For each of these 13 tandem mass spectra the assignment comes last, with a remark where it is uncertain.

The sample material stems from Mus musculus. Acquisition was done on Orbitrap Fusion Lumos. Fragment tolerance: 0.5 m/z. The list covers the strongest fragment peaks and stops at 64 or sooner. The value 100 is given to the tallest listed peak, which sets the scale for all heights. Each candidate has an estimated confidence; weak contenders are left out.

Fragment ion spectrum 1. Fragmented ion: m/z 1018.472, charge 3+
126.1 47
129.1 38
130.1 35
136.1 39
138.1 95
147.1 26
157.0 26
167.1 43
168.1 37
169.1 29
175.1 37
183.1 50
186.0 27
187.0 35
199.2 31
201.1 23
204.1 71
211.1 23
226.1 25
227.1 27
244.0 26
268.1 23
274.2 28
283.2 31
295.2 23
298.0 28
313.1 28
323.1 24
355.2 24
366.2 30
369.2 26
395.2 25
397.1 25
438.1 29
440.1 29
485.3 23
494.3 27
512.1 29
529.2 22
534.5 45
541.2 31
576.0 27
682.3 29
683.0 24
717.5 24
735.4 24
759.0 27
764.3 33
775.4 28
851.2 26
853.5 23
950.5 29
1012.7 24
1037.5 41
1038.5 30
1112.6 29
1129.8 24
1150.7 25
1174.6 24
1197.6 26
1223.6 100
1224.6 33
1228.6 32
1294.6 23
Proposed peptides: not identified

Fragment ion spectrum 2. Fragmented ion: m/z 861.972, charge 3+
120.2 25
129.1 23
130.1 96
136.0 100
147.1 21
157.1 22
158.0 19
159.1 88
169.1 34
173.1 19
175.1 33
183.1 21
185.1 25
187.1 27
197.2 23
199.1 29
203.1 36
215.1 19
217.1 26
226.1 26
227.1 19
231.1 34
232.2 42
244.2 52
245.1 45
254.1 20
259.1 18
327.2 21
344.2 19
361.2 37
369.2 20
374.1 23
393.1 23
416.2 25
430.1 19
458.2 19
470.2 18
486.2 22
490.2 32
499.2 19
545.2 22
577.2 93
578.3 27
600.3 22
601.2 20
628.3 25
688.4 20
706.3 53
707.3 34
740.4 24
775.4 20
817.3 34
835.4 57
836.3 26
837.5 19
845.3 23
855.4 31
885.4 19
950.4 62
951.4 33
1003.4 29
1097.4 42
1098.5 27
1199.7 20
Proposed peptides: no reliable match

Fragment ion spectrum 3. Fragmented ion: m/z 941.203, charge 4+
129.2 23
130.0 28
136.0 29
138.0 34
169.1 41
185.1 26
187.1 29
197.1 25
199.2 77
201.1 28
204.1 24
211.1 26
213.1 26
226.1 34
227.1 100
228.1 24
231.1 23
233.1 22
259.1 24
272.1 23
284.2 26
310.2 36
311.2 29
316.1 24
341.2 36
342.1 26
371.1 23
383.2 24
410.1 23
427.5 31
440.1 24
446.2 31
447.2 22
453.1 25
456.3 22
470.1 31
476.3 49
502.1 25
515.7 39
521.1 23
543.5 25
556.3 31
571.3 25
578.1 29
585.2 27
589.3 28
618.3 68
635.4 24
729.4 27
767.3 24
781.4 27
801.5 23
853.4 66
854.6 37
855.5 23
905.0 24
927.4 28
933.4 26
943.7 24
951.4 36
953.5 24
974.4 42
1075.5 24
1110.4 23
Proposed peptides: none found

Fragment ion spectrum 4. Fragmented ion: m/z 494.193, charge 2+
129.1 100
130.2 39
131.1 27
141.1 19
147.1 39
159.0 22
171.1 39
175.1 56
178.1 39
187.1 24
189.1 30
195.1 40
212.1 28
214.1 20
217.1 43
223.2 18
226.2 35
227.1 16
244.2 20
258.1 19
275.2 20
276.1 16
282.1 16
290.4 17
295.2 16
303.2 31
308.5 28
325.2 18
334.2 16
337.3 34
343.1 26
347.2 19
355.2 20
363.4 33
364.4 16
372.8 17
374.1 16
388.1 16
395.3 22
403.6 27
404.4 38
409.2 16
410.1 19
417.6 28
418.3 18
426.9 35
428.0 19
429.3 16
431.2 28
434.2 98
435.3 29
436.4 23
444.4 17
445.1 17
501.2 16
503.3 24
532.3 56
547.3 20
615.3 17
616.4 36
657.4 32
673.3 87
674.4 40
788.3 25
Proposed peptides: {"TDGS[Phospho]ISGDR": 0.98}
Share of listed intensity explained: 29%
Backbone bonds with an ion: 5 of 8
From protein: RNA-binding protein FXR2 (Fxr2, Q9WVR4)
Peak assignments:
175.1	y1
189.1	a2
217.1	b2
337.3	y7-H3PO4++
343.1	b4-H3PO4
347.2	y3
434.2	y4
435.3	y4 M+1
547.3	y5
616.4	y6-H3PO4
673.3	y7-H3PO4
674.4	y7-H3PO4 M+1
788.3	y8-H3PO4

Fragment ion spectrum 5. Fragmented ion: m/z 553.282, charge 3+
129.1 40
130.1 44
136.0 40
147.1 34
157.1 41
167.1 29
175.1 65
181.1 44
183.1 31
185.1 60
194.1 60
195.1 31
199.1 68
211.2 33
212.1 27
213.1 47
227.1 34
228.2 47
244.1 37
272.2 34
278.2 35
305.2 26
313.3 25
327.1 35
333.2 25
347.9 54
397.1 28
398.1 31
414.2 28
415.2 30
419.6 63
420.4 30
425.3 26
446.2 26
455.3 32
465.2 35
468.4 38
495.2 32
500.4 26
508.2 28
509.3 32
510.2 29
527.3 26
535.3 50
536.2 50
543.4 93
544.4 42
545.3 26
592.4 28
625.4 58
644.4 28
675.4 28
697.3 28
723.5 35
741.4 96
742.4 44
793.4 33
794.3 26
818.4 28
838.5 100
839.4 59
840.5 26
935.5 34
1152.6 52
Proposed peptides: {"VQGT[Phospho]GVTPPPTPLGTR": 0.55, "VQGTGVT[Phospho]PPPTPLGTR": 0.40}
From protein: Pyridoxal-dependent decarboxylase domain-containing protein 1 (Pdxdc1, Q99K01)
Peak assignments (best match):
157.1	y1-H2O
167.1	y3++
175.1	y1
228.2	b2
272.2	y5++
313.3	b7-H3PO4++
333.2	y3
419.6	y8++
425.3	b5-H3PO4
446.2	y4
468.4	y9++
508.2	b10++
509.3	b11-H3PO4++
543.4	y5
544.4	y5 M+1
625.4	b7-H3PO4
644.4	y6
741.4	y7
838.5	y8
839.4	y8 M+1
935.5	y9

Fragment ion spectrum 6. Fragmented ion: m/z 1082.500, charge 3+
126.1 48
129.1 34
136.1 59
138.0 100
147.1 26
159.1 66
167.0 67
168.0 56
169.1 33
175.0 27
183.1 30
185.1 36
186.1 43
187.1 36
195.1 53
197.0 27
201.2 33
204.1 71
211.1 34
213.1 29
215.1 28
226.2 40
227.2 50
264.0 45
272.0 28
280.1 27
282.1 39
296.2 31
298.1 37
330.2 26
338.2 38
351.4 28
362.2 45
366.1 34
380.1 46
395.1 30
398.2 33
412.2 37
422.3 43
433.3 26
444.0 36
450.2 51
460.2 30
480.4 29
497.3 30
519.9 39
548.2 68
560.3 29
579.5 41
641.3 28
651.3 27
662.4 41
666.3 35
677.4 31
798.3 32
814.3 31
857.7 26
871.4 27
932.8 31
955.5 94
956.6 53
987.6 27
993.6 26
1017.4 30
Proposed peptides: no confident match

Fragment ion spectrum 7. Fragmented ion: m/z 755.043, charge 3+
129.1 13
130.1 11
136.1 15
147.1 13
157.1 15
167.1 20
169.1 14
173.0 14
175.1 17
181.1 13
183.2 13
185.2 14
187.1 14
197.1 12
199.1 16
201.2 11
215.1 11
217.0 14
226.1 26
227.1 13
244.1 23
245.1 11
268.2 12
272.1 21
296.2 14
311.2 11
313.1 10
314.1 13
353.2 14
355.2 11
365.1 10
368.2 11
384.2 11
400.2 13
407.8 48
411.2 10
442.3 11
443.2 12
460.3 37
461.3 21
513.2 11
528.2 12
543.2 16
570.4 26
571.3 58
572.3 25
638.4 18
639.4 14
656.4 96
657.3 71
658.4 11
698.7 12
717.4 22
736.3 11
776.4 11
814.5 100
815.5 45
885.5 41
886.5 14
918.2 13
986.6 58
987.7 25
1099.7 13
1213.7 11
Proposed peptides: {"ENSPSVS[Phospho]PTANITAPFGLKPR": 0.80, "ENSPSVSPT[Phospho]ANITAPFGLKPR": 0.15}
From protein: Leucine-rich repeat and calponin homology domain-containing protein 1 (Lrch1, P62046)
Peak assignments (best match):
157.1	y1-H2O
175.1	y1
226.1	b2-H2O
244.1	b2
272.1	y2
313.1	b3-H2O
314.1	b3-NH3
400.2	a4 or y3
407.8	y7++
443.2	y8++
570.4	y5
717.4	y6
776.4	y15-H3PO4++
814.5	y7
815.5	y7 M+1
885.5	y8
886.5	y8 M+1
918.2	y18-H3PO4++ or y17++
986.6	y9
987.7	y9 M+1
1099.7	y10
1213.7	y11

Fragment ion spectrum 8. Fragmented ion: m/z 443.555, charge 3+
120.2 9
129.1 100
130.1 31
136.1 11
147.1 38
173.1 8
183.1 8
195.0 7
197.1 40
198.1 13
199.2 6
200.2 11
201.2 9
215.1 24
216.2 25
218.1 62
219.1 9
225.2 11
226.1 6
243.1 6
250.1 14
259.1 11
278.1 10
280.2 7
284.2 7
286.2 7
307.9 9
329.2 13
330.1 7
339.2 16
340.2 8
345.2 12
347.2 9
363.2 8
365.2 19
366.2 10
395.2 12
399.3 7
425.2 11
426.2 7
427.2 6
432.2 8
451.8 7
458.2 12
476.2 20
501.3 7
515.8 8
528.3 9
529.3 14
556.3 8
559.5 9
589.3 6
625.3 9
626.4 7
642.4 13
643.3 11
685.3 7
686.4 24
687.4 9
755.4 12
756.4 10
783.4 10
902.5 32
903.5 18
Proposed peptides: {"ISKFS[Phospho]PIEEAK": 0.95, "IS[Phospho]KFSPIEEAK": 0.05}
Share of listed intensity explained: 40%
Backbone bonds with an ion: 6 of 10
From protein: Protein bassoon (Bsn, O88737)
Peak assignments (best match):
129.1	y1-H2O
147.1	y1
173.1	a2
183.1	b2-H2O
218.1	y2
286.2	y5-H2O++
329.2	b3
347.2	y3
451.8	y8-H3PO4++
458.2	b4-H2O or y4-H2O
476.2	y4 or b4
515.8	y9-H3PO4++
589.3	y5
625.3	b5-H2O
642.4	b6-H3PO4
686.4	y6
687.4	y6 M+1
755.4	b7-H3PO4 or y7-H3PO4

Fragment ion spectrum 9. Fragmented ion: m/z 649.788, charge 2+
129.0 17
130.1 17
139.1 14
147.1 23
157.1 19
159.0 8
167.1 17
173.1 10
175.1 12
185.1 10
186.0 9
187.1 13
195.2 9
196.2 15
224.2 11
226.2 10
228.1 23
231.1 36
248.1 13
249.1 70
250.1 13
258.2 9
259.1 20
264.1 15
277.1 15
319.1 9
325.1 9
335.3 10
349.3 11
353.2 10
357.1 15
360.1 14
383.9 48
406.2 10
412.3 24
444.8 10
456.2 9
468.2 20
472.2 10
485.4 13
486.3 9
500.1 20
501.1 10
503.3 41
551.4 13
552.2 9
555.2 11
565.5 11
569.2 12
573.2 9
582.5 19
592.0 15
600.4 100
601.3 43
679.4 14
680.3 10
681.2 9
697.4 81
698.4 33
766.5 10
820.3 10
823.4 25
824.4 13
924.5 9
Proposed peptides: {"EFTGS[Phospho]PPPSATK": 0.95}
Share of listed intensity explained: 51%
Backbone bonds with an ion: 8 of 11
From protein: TBC1 domain family member 5 (Tbc1d5, Q80XQ2)
Peak assignments:
130.1	y1-NH3
147.1	y1
231.1	y2-NH3
248.1	y2
249.1	a2
259.1	b2-H2O
277.1	b2
319.1	y3
349.3	y7++
360.1	b3-H2O
383.9	y8-H3PO4++
406.2	y4
503.3	y5
600.4	y6
679.4	y7-H2O
697.4	y7
698.4	y7 M+1
766.5	y8-H3PO4
823.4	y9-H3PO4
824.4	y9-H3PO4 M+1
924.5	y10-H3PO4

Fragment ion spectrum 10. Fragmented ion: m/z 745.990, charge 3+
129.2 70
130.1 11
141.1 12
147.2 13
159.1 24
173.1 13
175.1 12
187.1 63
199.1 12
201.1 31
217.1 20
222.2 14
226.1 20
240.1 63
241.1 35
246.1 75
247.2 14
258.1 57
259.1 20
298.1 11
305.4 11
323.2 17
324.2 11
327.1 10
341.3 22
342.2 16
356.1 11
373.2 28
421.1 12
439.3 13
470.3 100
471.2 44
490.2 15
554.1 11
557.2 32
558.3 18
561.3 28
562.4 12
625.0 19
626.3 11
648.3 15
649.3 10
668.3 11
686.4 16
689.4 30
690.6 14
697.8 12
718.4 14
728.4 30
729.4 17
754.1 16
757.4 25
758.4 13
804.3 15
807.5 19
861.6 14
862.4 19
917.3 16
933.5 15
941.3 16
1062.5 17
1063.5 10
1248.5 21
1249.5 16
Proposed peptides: {"EKT[Phospho]PSPKEEDEEAESPPEK": 0.65, "EKTPS[Phospho]PKEEDEEAESPPEK": 0.35}
From protein: Nuclear ubiquitous casein and cyclin-dependent kinase substrate 1 (Nucks1, Q80XU3)
Peak assignments (best match):
129.2	y1-H2O
147.2	y1
187.1	y3++
240.1	b2-H2O
258.1	b2
356.1	y3-NH3
373.2	y3
421.1	b3-H2O
439.3	b3
470.3	y4
557.2	y5
668.3	y6-H2O
686.4	y6
757.4	y7
758.4	y7 M+1
807.5	y14++

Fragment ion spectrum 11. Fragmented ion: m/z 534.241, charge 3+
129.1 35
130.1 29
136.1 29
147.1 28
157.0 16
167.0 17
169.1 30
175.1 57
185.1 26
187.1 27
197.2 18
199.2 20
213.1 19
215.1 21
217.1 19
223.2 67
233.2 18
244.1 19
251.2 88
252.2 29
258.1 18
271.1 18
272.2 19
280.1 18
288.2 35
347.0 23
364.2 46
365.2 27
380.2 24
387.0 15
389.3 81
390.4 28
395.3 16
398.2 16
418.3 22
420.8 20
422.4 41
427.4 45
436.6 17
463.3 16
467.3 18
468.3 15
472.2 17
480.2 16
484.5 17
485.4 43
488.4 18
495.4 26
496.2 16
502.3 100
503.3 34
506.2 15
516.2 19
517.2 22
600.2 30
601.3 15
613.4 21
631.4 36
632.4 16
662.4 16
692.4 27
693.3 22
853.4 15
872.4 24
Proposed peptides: no reliable match

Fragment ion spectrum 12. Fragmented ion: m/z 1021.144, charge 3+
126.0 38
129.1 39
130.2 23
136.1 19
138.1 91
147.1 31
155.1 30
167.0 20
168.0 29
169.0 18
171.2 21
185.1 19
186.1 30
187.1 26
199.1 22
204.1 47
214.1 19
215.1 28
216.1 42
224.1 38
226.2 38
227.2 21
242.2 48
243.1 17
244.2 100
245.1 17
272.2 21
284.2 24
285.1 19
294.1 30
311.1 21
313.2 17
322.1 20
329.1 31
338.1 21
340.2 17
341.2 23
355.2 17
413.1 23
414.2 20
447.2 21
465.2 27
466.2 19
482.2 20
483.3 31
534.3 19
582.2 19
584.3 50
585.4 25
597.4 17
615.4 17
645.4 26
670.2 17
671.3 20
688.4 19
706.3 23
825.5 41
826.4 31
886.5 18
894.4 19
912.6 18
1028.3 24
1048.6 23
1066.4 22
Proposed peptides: not identified

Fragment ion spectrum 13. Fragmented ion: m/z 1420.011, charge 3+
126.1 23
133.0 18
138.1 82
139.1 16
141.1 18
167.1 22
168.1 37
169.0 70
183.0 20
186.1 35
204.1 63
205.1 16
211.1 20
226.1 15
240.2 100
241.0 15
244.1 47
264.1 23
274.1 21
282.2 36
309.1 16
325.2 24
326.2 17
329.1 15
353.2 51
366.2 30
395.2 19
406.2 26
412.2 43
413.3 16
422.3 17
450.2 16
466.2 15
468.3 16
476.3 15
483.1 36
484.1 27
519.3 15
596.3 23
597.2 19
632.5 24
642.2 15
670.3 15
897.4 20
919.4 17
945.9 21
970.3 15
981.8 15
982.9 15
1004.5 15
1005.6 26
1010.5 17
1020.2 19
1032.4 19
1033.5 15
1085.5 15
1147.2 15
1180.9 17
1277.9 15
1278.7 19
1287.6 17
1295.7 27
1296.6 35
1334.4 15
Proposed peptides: not identified